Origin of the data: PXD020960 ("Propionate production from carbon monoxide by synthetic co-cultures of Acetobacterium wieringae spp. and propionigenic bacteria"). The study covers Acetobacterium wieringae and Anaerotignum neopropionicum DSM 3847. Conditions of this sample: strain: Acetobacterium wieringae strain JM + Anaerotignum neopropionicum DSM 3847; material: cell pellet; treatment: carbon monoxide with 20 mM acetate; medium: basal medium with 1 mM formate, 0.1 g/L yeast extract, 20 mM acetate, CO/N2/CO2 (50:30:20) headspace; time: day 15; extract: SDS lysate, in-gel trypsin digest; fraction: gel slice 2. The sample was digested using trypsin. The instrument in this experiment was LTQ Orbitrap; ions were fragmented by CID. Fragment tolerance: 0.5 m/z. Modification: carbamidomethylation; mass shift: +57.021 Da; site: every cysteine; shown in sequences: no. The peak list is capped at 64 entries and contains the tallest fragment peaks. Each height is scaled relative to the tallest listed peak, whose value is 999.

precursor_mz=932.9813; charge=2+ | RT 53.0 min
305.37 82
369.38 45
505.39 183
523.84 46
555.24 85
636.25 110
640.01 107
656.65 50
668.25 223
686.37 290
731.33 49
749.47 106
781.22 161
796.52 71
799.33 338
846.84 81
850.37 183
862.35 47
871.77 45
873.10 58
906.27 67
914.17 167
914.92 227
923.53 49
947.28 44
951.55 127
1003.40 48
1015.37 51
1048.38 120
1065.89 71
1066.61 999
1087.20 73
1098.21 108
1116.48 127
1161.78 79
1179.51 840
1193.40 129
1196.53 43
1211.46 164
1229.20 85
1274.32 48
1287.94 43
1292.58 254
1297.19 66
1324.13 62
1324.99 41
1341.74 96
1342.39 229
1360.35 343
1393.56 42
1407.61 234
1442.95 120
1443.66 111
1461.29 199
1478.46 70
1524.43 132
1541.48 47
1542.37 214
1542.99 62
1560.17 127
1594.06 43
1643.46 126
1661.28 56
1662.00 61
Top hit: SLADADLIDTTLMTVTGK, 99%
Theoretical neutral mass: 1863.9499 Da | Error: -1.0 ppm | Share of listed intensity explained: 63% | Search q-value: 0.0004 | From protein: Dihydroxy-acid dehydratase (ilvD, A0A5D0WGX6) | Residues: 327-344 | Taxon: Acetobacterium wieringae | Order not shown by the fragments: S1-A5, T14-V15, T16-K18
Marked peaks:
305.37 82 y3
369.38 45 ?
505.39 183 y5
523.84 46 ?
555.24 85 b6-H2O
636.25 110 y6
640.01 107 ?
656.65 50 ?
668.25 223 b7-H2O
686.37 290 b7
731.33 49 ?
749.47 106 y7
781.22 161 b8-H2O
796.52 71 ?
799.33 338 b8
846.84 81 ?
850.37 183 y8
862.35 47 ?
871.77 45 ?
873.10 58 ?
906.27 67 ?
914.17 167 b9
914.92 227 ?
923.53 49 ?
947.28 44 ?
951.55 127 y9
1003.40 48 ?
1015.37 51 b10
1048.38 120 y10-H2O
1065.89 71 ?
1066.61 999 y10
1087.20 73 ?
1098.21 108 ?
1116.48 127 b11
1161.78 79 ?
1179.51 840 y11
1193.40 129 ?
1196.53 43 ?
1211.46 164 b12-H2O
1229.20 85 ?
1274.32 48 ?
1287.94 43 ?
1292.58 254 y12
1297.19 66 ?
1324.13 62 ?
1324.99 41 ?
1341.74 96 ?
1342.39 229 b13-H2O
1360.35 343 b13
1393.56 42 ?
1407.61 234 y13
1442.95 120 ?
1443.66 111 b14-H2O
1461.29 199 ?
1478.46 70 ?
1524.43 132 ?
1541.48 47 ?
1542.37 214 ?
1542.99 62 ?
1560.17 127 ?
1594.06 43 ?
1643.46 126 ?
1661.28 56 ?
1662.00 61 ?